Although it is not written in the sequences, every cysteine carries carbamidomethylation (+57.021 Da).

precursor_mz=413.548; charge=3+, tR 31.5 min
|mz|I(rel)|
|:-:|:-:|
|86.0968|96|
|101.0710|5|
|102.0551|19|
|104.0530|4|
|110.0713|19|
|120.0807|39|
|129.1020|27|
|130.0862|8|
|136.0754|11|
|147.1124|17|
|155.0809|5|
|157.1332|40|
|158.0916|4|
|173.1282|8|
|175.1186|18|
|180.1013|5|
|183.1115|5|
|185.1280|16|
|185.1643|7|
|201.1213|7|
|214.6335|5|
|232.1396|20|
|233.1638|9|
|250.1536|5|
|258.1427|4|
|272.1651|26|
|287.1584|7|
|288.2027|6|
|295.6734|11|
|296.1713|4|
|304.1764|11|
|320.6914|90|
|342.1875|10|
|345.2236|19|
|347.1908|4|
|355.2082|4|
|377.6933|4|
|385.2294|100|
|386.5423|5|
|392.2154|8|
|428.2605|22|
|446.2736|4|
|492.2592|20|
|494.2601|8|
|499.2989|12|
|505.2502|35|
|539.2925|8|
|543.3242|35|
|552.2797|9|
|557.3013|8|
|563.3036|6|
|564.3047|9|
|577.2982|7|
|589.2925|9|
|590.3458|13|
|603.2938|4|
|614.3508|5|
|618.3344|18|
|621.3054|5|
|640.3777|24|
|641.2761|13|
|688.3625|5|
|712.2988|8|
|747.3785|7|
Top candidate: FRSNLEM[Oxidation]IGR
Match confidence: 0.99
Bond coverage: 7 of 9
Protein: Myofilin (100120906, A0A7M7H4W4)
Protein's organism: Nasonia vitripennis
Measured neutral mass: 1237.622 Da
Peak labels:
86.10,L/I immonium
102.06,E immonium
104.05,M immonium
120.08,F immonium
158.09,y1-NH3
175.12,y1
232.14,y2
304.18,b2
345.22,y3
392.22,precursor-CH4SO+++
428.26,y4-CH4SO
492.26,y4
505.25,b4
557.30,y5-CH4SO
603.29,y5-H2O
618.33,b5
621.31,y5
747.38,b6

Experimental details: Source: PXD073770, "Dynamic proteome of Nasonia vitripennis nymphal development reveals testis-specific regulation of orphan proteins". Source species: Nasonia vitripennis. Protease for the digest: trypsin. The experiment used Q Exactive HF as its mass spectrometer.